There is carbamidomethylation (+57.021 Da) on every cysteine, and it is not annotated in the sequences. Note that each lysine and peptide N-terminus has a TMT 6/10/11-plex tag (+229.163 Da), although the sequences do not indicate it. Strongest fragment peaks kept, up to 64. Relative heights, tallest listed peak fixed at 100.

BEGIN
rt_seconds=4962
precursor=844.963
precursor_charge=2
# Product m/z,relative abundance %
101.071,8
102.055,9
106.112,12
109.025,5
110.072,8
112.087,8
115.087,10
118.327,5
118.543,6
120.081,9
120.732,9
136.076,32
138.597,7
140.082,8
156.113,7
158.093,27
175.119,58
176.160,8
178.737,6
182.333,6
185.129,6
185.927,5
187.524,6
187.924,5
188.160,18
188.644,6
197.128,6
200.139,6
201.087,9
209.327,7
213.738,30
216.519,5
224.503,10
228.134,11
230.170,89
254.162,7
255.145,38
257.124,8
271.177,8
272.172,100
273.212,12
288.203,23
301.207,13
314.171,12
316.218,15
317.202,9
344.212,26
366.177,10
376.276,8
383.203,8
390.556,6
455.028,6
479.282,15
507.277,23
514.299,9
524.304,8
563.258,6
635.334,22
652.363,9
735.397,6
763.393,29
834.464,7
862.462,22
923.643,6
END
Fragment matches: 175.119 is y1 +R, 272.172 is y2 +P, 514.299 is y4 +IE, 344.212 is b1 +N, 507.277 is b2 +Y, 635.334 is b3 +Q, 763.393 is b4 +Q, 862.462 is b5 +V, 158.093 is y1-NH3, 254.162 is y2-H2O, 255.145 is y2-NH3, 383.203 is y3-H2O, 316.218 is a1, 479.282 is a2, 735.397 is a4, 834.464 is a5, 185.129 is int(LA), 200.139 is int(QV-CO), 201.087 is int(AE), 228.134 is int(QV), 257.124 is int(QQ), 314.171 is int(LAE), 101.071 is Q immonium, 102.055 is E immonium, 112.087 is R-NH3 immonium, 136.076 is Y immonium, 230.170 is tag ion
Putative peptide: NYQQVLAEIEPR
Estimated confidence: 99%
Formula: C72[13C]4H122N19[15N]O23; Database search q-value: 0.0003; Stretches of unproven order: L6-E8, I9-E10

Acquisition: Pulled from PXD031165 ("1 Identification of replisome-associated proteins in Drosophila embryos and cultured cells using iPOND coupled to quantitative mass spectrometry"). The sample was sourced from Drosophila melanogaster. Sample conditions: material: whole embryos; time: 3-5 h after egg laying (post-MZT); extract: iPOND streptavidin pull-down of EdU-labelled nascent chromatin; multiplexed conditions: EdU pulse and thymidine chase replicates. Protease for the digest: trypsin. MS/MS fragmentation: HCD.